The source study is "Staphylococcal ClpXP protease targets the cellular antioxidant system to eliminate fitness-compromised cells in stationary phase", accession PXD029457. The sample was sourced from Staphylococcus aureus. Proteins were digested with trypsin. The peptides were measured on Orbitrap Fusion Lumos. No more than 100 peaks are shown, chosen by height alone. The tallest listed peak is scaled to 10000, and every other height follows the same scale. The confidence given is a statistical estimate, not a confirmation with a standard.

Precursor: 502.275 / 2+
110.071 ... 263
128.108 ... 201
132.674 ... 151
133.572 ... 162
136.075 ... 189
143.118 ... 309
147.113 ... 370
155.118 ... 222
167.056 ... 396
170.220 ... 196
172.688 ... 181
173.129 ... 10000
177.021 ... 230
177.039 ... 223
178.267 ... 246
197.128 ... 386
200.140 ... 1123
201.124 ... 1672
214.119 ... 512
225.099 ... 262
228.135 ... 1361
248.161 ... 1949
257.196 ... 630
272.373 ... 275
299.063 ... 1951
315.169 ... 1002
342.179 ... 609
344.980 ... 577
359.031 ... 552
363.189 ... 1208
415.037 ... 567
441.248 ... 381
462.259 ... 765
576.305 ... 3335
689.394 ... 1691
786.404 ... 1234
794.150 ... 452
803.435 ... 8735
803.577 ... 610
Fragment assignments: 147.11 [y(1)], 248.16 [y(2)], 363.19 [y(3)], 462.26 [y(4)], 576.31 [y(5)], 689.39 [y(6)], 803.44 [y(7)], 201.12 [b(2)], 315.17 [b(3)], 786.40 [y(7)-NH3], 173.13 [a(2)], 200.14 [internal IN-CO], 214.12 [internal NV], 228.14 [internal IN], 342.18 [internal NIN], 441.25 [internal NINV]
Possible identities: {"SININVDTK": 0.99}
Modifications: none | Formula: C42H74N12O16 | Monoisotopic mass: 1002.5346 Da | Intensity explained: 80% | Bond coverage: 7 of 8 | Observed mass: 1002.535 Da | Order not fixed by the main ion series: S1-I2